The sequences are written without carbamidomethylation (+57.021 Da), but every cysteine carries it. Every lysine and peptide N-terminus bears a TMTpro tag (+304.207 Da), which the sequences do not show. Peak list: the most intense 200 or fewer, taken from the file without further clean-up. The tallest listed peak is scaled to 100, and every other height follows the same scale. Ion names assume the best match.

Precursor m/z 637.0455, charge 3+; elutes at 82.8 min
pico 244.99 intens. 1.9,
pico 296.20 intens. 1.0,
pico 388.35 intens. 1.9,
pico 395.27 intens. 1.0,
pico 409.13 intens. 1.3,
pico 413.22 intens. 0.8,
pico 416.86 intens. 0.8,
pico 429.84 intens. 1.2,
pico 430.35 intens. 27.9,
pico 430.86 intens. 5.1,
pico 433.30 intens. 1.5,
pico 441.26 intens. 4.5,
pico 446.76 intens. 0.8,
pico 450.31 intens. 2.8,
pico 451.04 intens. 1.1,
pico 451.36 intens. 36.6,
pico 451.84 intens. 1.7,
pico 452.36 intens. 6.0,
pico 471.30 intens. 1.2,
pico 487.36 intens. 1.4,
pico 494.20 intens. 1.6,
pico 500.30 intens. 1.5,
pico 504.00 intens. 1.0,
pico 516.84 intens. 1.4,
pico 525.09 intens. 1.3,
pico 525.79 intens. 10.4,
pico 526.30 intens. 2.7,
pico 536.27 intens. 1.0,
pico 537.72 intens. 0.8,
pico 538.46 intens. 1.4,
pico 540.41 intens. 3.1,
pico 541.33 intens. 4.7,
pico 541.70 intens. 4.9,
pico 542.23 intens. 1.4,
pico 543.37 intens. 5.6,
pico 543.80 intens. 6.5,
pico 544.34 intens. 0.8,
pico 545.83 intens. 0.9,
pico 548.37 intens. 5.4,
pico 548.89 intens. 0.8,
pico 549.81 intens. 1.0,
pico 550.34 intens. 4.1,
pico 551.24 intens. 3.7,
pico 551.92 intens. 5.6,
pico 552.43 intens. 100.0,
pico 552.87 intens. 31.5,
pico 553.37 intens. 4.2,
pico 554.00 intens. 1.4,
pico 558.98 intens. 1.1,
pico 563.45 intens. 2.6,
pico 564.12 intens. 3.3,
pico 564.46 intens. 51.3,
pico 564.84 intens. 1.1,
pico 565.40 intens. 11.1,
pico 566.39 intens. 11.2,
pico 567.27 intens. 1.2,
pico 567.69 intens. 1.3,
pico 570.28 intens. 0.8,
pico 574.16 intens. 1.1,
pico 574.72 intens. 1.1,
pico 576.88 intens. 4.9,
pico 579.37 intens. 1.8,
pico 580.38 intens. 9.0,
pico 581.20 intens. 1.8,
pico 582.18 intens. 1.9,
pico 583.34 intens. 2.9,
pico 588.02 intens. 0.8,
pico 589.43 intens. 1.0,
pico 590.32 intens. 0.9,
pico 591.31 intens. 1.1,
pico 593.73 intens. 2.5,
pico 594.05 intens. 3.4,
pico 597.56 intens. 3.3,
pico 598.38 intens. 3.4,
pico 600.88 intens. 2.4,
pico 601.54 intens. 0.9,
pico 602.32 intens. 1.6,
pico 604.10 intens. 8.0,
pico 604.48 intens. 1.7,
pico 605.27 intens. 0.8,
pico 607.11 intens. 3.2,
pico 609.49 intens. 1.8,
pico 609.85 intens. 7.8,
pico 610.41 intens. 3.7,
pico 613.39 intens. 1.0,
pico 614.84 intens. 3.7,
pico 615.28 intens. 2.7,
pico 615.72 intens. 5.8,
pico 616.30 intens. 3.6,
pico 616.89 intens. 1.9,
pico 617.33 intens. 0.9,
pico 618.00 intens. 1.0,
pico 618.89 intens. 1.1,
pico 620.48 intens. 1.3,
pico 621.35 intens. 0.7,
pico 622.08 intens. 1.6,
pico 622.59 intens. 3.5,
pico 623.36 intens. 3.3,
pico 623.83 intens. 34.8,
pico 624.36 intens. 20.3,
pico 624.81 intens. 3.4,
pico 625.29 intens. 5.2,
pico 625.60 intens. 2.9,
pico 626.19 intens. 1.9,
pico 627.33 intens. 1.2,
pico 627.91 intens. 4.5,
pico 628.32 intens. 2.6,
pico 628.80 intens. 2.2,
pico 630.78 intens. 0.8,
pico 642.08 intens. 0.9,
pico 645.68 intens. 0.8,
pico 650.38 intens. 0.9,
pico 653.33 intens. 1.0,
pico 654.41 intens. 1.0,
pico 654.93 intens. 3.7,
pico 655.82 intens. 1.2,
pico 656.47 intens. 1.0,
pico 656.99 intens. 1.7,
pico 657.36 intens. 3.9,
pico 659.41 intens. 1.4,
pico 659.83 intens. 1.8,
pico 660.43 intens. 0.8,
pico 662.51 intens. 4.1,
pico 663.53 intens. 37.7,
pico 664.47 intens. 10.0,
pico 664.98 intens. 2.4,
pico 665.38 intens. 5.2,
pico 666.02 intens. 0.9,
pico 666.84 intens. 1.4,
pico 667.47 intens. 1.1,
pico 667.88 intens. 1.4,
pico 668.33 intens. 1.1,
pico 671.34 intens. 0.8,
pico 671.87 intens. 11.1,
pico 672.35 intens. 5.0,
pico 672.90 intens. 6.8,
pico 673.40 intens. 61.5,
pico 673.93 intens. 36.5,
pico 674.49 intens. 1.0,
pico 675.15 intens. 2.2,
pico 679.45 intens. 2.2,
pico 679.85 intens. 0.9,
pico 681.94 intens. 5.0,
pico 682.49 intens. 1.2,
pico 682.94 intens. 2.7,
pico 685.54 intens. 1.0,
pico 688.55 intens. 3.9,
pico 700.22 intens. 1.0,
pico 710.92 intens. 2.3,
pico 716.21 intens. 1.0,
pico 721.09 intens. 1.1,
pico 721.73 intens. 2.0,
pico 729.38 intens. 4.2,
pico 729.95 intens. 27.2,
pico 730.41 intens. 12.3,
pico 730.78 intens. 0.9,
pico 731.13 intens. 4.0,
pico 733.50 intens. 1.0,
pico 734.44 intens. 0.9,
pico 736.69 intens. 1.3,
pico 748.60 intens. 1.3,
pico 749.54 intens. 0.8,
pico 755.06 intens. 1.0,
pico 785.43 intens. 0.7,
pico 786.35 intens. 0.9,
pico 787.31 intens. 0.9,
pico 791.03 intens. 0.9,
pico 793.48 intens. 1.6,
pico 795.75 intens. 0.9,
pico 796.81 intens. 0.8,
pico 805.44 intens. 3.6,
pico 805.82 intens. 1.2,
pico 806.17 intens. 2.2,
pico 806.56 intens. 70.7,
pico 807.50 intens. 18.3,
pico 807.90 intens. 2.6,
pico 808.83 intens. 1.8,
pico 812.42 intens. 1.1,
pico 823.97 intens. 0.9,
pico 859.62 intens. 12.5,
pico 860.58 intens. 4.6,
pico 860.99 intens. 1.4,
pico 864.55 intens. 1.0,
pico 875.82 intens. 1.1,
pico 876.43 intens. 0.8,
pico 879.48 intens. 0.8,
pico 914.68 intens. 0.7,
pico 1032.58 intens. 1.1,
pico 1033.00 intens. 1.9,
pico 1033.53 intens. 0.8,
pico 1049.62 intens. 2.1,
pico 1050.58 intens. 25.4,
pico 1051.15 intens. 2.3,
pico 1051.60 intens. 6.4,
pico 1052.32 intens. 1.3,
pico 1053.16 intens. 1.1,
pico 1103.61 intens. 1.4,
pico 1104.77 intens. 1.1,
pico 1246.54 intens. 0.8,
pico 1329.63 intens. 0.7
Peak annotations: 430.35: y5^2, 451.36: y1, 525.79: b6^2, 552.43: a2 or y7^2, 564.46: y2, 580.38: b2, 581.20: b2 M+1, 623.83: b8^2, 663.53: y3, 664.47: y3 M+1, 673.40: b9^2, 729.95: b10^2 or y10-18^2, 806.56: b4, 807.50: b4 M+1, 859.62: y5, 860.58: y5 M+1, 1050.58: b6
Candidates, best first:
* QFPEPM(+15.99)PVVLK	0.99
Elemental formula: C77[13C]14H147N15[15N]4O22S; Calculated monoisotopic mass: 1908.1040 Da; Precursor error: +5.6 ppm; Matched intensity: 52%; Cleavages seen: 6 of 10; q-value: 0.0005; Neutral mass: 1908.115 Da; Stretches of unproven order: Q1-F2, P3-E4, P5-M6, P7-V8

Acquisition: Sample source (organism): Macaca mulatta. Sample conditions: run type: fraction series; material: seminal fluid; mixed conditions: pre-THC, moderate THC, heavy THC and post-discontinuation samples plus pooled reference. Protease used: trypsin. Instrument: Orbitrap Fusion. Low-resolution MS/MS; allow 0.5 m/z on fragment masses.